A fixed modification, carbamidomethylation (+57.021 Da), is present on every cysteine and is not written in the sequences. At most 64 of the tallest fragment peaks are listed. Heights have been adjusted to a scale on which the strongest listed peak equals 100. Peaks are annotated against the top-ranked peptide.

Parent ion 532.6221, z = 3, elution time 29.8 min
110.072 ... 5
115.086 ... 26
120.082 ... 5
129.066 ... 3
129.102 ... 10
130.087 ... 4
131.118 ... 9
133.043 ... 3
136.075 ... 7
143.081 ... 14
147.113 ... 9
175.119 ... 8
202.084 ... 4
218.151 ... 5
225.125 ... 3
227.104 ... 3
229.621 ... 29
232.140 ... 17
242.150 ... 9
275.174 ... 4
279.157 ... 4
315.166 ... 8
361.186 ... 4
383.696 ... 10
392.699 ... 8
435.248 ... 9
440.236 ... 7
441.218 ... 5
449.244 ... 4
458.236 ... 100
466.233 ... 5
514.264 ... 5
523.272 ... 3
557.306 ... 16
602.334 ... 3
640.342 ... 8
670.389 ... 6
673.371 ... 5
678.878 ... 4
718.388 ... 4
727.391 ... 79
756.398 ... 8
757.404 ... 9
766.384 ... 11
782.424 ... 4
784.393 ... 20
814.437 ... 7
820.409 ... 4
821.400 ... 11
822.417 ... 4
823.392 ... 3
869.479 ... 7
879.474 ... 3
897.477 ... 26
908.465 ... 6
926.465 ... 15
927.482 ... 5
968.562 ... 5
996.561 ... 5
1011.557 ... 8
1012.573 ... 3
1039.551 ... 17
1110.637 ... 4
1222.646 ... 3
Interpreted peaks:
175.12	y1 +R
232.14	y2 +G
361.19	y3 +E
458.24	y4 +P
229.62	y4^2+
557.31	y5 +V
279.16	y5^2+
670.39	y6 +L
814.44	y8 +GS
727.39	y14^2+
143.08	b2 +AA
782.42	b8
926.47	b10 +GS
1039.55	b11 +L
718.39	y14-H2O^2+
822.42	b9-NH3
908.47	b10-H2O
115.09	a2
1011.56	a11
227.10	int PE
640.34	int PLRTGN(deam)
Match: AAPLRTGN(deam)GSLVPEGR [0.90]
Modifications: deamidation on N8
Chemical formula: C67H114N22O23
Monoisotopic mass: 1594.8427 Da
Mass error: +1.1 ppm
Explained intensity: 58%
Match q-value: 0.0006
Source protein: calcium/calmodulin-dependent protein kinase (Camk2g, A0A2I3BQP6)
Protein positions: 394-409

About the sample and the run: Organisms in this study: Homo sapiens and Mus musculus. Conditions of this sample: strain: C57BL/6; material: cerebellum; genotype: wild type; extract: whole tissue lysate (8 M urea); method: Orbitrap Exploris 480. Protease used: trypsin. The experiment used HCD for fragmentation.